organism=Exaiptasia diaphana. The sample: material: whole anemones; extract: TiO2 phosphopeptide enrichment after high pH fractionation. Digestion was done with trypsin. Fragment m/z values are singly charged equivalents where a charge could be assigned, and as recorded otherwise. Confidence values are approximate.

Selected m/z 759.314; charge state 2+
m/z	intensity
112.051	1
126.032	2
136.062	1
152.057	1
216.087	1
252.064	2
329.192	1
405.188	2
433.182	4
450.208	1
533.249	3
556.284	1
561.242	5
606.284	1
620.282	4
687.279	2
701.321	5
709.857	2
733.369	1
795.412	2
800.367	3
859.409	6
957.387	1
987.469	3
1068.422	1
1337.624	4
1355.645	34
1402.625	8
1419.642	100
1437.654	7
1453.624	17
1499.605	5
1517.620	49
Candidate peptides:
1. (-17.03)-QPSHQGS(+79.97)ISGM(+15.99)GPR | 0.90
Matched intensity: 32%
Backbone bonds with an ion: 6 of 13
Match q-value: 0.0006
Protein match: G-protein coupled receptors family 1 profile domain-containing protein (A0A913X7H3)
Observed mass: 1516.613 Da
Residues whose order the peaks leave open: Q1-H4, G6-S7, G10-M11, G12-R14
Matched peaks:
1517.620  prec
859.409  y9-H3PO4
561.242  b5
433.182  b4
620.282  y6
800.367  b8-H3PO4
987.469  y10-H3PO4
533.249  y5
405.188  a4
687.279  b7-H3PO4
329.192  y3
733.369  y7
606.284  y12-H3PO4++
957.387  y9
556.284  y6-CH4SO
1068.422  y10-NH3